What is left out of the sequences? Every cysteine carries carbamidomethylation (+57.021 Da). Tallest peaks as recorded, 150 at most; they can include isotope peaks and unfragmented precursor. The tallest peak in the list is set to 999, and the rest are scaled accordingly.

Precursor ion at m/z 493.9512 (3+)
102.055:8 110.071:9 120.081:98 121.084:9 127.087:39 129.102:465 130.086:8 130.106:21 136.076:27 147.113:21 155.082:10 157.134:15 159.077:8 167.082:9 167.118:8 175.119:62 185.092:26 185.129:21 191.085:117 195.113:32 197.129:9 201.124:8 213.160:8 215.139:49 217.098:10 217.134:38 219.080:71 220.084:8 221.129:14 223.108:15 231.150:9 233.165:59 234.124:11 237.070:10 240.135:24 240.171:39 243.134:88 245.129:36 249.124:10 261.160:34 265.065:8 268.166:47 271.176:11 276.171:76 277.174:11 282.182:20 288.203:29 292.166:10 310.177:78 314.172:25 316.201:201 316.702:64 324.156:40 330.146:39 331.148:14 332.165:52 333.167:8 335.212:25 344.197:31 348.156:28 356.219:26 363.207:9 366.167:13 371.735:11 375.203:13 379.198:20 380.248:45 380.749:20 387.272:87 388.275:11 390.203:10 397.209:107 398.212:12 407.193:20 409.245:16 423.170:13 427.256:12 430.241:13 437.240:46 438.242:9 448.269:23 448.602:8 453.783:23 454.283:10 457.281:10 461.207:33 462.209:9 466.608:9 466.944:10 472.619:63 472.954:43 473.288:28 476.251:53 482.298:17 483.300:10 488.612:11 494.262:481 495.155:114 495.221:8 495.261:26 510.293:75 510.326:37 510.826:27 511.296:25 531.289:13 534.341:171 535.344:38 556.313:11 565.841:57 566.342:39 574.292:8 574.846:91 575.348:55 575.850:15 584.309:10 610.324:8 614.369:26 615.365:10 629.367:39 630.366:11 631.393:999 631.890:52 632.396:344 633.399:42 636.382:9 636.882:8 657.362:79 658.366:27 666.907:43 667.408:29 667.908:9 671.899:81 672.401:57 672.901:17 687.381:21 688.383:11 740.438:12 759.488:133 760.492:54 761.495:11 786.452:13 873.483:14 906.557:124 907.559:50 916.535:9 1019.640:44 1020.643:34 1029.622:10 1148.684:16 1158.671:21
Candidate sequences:
  M(+15.99)ALELFKPFVIR (99%)
Mods: oxidation on M1
Calculated mass: 1478.8319 Da
Precursor error: -0.1 ppm
Matched intensity: 65%
Backbone bonds with an ion: 11 of 11
Residues the ladder does not order: none
Fragment annotation:
y(1)	175.12
y(2)	288.20
y(3)	387.27
y(4)	534.34
y(5)	631.39
y(5)++	316.20
y(6)	759.49
y(6)++	380.25
y(7)	906.56
y(7)++	453.78
y(8)	1019.64
y(8)++	510.33
y(9)	1148.68
y(9)++	574.85
y(11)++	666.91
b(2)	219.08
b(3)	332.17
b(4)	461.21
b(5)	574.29
y(2)-NH3	271.18
y(5)-NH3	614.37
y(6)-NH3++	371.74
y(9)-H2O++	565.84
b(2)-CH4SO	155.08
b(3)-CH4SO	268.17
b(4)-CH4SO	397.21
b(5)-CH4SO	510.29
b(6)-CH4SO	657.36
a(2)	191.09
precursor-CH4SO+++	472.62
internal AL-CO	157.13
internal AL	185.13
internal VI	213.16
internal LE-CO	215.14
internal PF-CO	217.13
internal LF-CO	233.17
internal LE	243.13
internal PF	245.13
internal LF	261.16
internal FK	276.17
internal ALE	314.17
internal PFV	344.20
internal LEL	356.22
internal ELF	390.20
internal ALEL	427.26
internal PFVI	457.28
Imm-E	102.06
Imm-F	120.08
Imm-F M+1	121.08
b(2) M+1	220.08
internal FK M+1	277.17
y(5)++ M+1	316.70
b(3) M+1	333.17
y(6)++ M+1	380.75
y(3) M+1	388.28
b(4)-CH4SO M+1	398.21
y(7)++ M+1	454.28
b(4) M+1	462.21
precursor-CH4SO+++ M+1	472.95
precursor-CH4SO+++ M+2	473.29
y(8)++ M+1	510.83
b(5)-CH4SO M+1	511.30
y(4) M+1	535.34
y(9)-H2O++ M+1	566.34
y(9)++ M+1	575.35
y(9)++ M+2	575.85
y(5)-NH3 M+1	615.37
y(5) M+1	632.40
y(5) M+2	633.40
b(6)-CH4SO M+1	658.37
y(11)++ M+1	667.41
y(11)++ M+2	667.91
y(6) M+1	760.49
y(6) M+2	761.50
y(7) M+1	907.56
y(8) M+1	1020.64

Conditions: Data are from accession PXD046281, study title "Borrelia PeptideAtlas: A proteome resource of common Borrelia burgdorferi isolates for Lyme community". Source species: Borreliella burgdorferi. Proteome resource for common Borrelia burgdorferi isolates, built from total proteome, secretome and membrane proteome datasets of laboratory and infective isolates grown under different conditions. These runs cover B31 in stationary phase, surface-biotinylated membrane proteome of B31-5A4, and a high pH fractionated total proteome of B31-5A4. Sample conditions: run type: fraction series; strain: B31-5A4; extract: total proteome, high pH reversed-phase fractionation; fraction: fraction 5.